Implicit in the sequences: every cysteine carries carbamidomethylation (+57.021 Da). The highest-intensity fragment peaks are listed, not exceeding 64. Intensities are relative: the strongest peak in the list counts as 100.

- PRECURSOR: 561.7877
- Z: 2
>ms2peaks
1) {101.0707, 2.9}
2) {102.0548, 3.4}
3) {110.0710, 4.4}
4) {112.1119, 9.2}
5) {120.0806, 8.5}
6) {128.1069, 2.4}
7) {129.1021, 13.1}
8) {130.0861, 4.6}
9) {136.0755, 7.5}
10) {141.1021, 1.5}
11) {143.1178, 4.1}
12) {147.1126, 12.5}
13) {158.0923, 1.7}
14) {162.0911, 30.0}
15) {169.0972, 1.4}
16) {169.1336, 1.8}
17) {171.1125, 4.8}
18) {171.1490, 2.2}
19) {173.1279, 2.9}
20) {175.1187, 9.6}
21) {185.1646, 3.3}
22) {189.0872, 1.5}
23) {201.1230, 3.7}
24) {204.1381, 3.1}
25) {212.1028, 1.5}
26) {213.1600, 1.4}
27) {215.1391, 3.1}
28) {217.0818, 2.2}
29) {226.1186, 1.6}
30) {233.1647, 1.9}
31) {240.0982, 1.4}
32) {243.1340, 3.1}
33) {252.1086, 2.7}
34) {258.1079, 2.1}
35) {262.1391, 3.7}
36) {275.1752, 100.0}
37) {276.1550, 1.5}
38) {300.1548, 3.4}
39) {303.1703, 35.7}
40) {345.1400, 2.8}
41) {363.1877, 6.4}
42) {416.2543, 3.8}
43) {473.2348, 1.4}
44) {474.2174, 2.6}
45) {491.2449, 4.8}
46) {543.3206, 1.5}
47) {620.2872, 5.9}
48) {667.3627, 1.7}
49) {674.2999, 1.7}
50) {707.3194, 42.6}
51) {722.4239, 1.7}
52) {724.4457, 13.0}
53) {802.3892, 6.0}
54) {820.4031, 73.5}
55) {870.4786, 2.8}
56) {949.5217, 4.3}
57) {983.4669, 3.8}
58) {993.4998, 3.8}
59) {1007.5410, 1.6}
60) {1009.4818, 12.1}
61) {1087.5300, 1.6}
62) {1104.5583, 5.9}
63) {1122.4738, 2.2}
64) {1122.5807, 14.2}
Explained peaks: imm(Q) at 101.07, imm(E) at 102.05, a1 at 112.11, y1-18 at 129.10, y1-17 at 130.09, imm(Y) at 136.08, y1 at 147.11, int LS-28 at 173.13, int SE-28 at 189.09, int LS at 201.12, int SE at 217.08, int EQ-18 at 240.10, int EQ at 258.11, y2 at 262.14, a2 at 275.18, b2 at 303.17, int SEQ at 345.14, y3 at 363.19, b3 at 416.25, y4-18 at 473.23, y4-17 at 474.22, y4 at 491.24, y5 at 620.29, y6 at 707.32, y7-18 at 802.39, y7 at 820.40, y8 at 983.47
Proposed peptides:
1. [+26.0157]-LYLSEQTDK [0.65]
Observed mass: 1121.561 Da

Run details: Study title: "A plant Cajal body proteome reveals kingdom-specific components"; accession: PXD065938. The origin of the sample is Nicotiana benthamiana. Sample details: material: leaf nuclear fractions and isolated Cajal bodies; extract: fluorescence-activated sorted nuclei and particles, crosslink reversed; method: label-free, Orbitrap Exploris 480, top20 HCD; pooled peak list. For digestion, trypsin was used. These are deconvoluted peaks, so an ion of higher charge, the precursor included, can appear at its 1+ m/z.